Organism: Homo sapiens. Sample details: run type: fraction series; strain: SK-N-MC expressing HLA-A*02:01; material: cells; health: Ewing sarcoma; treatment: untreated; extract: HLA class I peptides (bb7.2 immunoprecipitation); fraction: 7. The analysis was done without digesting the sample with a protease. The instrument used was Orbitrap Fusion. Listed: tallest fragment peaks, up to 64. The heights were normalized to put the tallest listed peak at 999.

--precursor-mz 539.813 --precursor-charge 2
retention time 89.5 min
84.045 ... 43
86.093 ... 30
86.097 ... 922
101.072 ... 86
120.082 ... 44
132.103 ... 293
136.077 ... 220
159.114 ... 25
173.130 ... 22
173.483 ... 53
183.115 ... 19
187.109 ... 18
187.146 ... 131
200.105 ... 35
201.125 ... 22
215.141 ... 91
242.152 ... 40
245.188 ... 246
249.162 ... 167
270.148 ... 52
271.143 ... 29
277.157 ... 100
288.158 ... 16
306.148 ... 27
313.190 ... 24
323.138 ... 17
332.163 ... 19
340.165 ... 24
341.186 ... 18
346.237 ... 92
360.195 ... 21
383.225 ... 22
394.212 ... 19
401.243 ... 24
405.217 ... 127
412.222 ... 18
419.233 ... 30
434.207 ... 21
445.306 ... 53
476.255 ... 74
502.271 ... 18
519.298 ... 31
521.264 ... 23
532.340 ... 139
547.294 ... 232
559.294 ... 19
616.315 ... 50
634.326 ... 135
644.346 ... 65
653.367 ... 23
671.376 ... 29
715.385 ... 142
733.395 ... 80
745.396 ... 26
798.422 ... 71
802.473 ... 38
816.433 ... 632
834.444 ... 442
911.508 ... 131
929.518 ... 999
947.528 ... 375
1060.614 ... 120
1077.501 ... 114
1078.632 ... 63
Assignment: YLQAASVTLL
Estimated confidence: 99%
Lower-ranked matches: none
Modified residues: none
Chemical formula: C50H83N11O15
Theoretical neutral mass: 1077.6070 Da
Explained intensity: 86%
Cleavages seen: 8 of 9
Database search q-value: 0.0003
Species: Homo sapiens
Observed mass: 1077.611 Da
Residues the ladder does not order: Y1-L2
Peak identities: 84.045 -> imm Q-NH3 | 86.097 -> imm L/I | 101.072 -> imm Q | 132.103 -> y1 | 136.077 -> imm Y | 159.114 -> int SV-CO | 173.130 -> int VT-CO | 183.115 -> int VT-H2O | 187.109 -> int SV | 187.146 -> int TL-CO | 200.105 -> int QA | 201.125 -> int VT | 215.141 -> int TL | 242.152 -> int LQ | 245.188 -> y2 | 249.162 -> a2 | 270.148 -> int SVT-H2O | 271.143 -> int QAA | 277.157 -> b2 | 288.158 -> int SVT | 313.190 -> int LQA | 346.237 -> y3 | 401.243 -> int SVTL | 405.217 -> b3 | 445.306 -> y4 | 476.255 -> b4 | 519.298 -> a5 | 532.340 -> y5 | 547.294 -> b5 | 616.315 -> b6-H2O | 634.326 -> b6 | 715.385 -> b7-H2O | 733.395 -> b7 | 802.473 -> y8 | 816.433 -> b8-H2O | 834.444 -> b8 | 929.518 -> b9-H2O | 947.528 -> b9 | 1078.632 -> precursor